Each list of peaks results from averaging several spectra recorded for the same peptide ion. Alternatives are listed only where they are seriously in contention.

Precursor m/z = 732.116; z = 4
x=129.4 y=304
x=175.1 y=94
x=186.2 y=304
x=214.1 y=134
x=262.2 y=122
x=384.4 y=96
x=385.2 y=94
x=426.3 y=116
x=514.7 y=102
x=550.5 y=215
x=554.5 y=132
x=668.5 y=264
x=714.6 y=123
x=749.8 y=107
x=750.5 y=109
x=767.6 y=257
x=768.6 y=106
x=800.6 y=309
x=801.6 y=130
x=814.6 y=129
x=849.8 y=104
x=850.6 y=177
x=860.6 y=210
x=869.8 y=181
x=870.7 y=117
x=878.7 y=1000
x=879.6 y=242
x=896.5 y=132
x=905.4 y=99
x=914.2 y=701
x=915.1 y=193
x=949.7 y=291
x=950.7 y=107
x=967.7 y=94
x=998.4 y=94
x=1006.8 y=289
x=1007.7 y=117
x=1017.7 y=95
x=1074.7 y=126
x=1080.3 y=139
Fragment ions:
| m/z | ion |
|---|---|
| 860.6 | y6+ |
| 1074.7 | y8+ +VD |
| 800.6 | y13++ |
| 849.8 | y14++ +V |
| 878.7 | y15++ +G |
| 914.2 | y16++ +A |
| 949.7 | y17++ +A |
| 1006.8 | y18++ +N |
| 1080.3 | y19++ +F |
| 214.1 | b2+ +NV |
| 668.5 | b6+ |
| 767.6 | b7+ +V |
| 384.4 | b7++ |
| 550.5 | b10++ +FNA |
| 714.6 | b14++ |
| 129.4 | y1-H2O+ |
| 896.5 | b8-H2O+ |
| 186.2 | a2+ |
| 869.8 | b17++ or y15-H2O++ |
| 768.6 | b7+ isotope |
Peptide matches:
1. NVKPTQVFNAAGVTGRPNVDWC[Carbamidomethyl]ETHK, confident, 99%
Modified residues: carbamidomethylation on C22 | Elemental formula: C127H197N39O39S | Calculated monoisotopic mass: 2924.4352 Da | Cleavages seen: 12 of 25

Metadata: The sample originates from Zea mays. The spectra were recorded with HCD fragmentation. The fragment scans are low resolution (about ±0.5 m/z).